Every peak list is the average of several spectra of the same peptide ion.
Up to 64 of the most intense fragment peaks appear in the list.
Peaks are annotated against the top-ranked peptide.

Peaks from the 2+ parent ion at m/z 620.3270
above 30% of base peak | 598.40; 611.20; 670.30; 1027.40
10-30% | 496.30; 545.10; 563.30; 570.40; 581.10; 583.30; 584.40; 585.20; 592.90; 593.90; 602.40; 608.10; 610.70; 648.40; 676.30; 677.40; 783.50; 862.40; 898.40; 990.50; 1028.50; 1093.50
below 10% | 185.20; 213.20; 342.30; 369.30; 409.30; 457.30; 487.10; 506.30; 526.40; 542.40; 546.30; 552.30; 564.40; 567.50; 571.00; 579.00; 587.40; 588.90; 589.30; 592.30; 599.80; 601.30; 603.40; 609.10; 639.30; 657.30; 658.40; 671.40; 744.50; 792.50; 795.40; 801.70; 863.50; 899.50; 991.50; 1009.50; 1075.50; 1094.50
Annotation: {"185.20": "a2", "213.20": "b2", "342.30": "b3", "409.30": "y3", "457.30": "b4", "496.30": "y4", "552.30": "b5-H2O", "570.40": "b5", "583.30": "y5", "611.20": "prec-H2O^2", "639.30": "b6-H2O", "657.30": "b6", "670.30": "y6", "671.40": "y6 M+1", "744.50": "b7", "783.50": "y7", "898.40": "y8", "899.50": "y8 M+1", "1009.50": "y9-H2O", "1027.40": "y9", "1028.50": "y9 M+1", "1075.50": "b10-H2O", "1093.50": "b10", "1094.50": "b10 M+1"}
Rank 1: VLEDLSSSYVK (99%)
Formula: C55H90N12O20 | Calculated mass: 1238.6394 Da | Share of listed intensity explained: 43% | Bond coverage: 8 of 10 | Organism: Schizosaccharomyces pombe

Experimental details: In terms of species, the sample is from Schizosaccharomyces pombe. Tandem mass spectra were obtained by CID. Fragment m/z values are accurate only to about 0.5.